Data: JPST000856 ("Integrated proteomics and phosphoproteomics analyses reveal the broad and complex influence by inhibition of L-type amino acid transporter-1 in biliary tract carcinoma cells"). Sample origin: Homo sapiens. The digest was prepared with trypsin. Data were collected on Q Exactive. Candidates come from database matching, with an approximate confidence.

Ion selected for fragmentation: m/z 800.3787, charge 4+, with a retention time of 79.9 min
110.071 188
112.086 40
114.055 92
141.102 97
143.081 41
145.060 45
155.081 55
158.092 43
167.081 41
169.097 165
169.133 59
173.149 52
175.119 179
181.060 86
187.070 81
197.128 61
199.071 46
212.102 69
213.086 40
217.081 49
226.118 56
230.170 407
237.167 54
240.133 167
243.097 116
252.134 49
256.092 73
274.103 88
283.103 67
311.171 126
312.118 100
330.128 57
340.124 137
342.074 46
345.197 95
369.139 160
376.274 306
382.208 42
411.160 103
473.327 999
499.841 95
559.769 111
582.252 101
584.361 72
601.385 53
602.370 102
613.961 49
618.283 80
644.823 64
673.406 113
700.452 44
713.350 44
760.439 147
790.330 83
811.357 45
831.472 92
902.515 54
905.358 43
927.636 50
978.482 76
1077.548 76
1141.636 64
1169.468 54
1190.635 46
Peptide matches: {"(tmt)-FPDREEN(deam)AVHSTEPVVQENGDEAGEGR": "possible"}
Precursor neutral mass: 3197.486 Da
Fragment ions: 110.071 is immonium H; 112.086 is immonium R-NH3; 158.092 is y1-NH3; 175.119 is y1; 230.170 is intact tag; 559.769 is b7++; 613.961 is b14+++; 618.283 is y6; 644.823 is b9++; 713.350 is b10++; 790.330 is y8